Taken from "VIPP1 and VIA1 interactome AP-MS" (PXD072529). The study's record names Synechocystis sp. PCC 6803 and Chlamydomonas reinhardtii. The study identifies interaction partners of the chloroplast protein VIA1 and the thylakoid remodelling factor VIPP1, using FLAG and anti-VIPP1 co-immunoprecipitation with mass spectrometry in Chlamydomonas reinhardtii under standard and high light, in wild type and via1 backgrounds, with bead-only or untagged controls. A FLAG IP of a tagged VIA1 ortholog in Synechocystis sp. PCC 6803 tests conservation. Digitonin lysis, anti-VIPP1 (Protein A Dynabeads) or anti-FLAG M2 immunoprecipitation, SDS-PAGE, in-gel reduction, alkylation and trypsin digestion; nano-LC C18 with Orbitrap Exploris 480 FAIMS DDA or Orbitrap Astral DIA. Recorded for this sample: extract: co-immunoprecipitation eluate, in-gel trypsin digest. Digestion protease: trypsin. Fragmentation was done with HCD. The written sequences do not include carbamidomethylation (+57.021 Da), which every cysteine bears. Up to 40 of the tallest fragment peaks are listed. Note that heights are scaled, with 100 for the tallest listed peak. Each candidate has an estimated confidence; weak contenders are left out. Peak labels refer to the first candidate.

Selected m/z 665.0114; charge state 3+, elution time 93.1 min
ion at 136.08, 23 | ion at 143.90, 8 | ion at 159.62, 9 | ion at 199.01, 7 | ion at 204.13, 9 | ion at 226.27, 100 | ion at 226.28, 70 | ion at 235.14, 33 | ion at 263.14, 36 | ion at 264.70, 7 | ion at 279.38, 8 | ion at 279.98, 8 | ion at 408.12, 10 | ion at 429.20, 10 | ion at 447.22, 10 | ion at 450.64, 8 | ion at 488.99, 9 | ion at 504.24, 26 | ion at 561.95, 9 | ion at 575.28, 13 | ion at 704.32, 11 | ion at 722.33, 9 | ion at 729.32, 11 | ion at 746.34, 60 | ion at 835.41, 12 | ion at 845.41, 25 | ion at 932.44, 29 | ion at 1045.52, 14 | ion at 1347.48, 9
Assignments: 136.08 (immonium Y), 204.13 (y2), 235.14 (a2), 263.14 (b2), 429.20 (y5-H2O), 447.22 (y5), 504.24 (y6), 575.28 (y7), 704.32 (b7-H2O), 722.33 (b7), 729.32 (y9-NH3), 746.34 (y9), 835.41 (b8), 845.41 (y10), 932.44 (y11), 1045.52 (y12)
Hits:
1. VYLGSDSLLLSVGNAGGADGK [99%]
Molecular formula: C86H141N23O31 | Calculated mass: 1992.0164 Da | Precursor error: -2.0 ppm | Explained intensity: 56% | Bond coverage: 11 of 20 | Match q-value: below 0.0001 | Precursor neutral mass: 1992.012 Da | Order not shown by the fragments: V1-Y2, L3-S7, G13-N14, G17-D19, G20-K21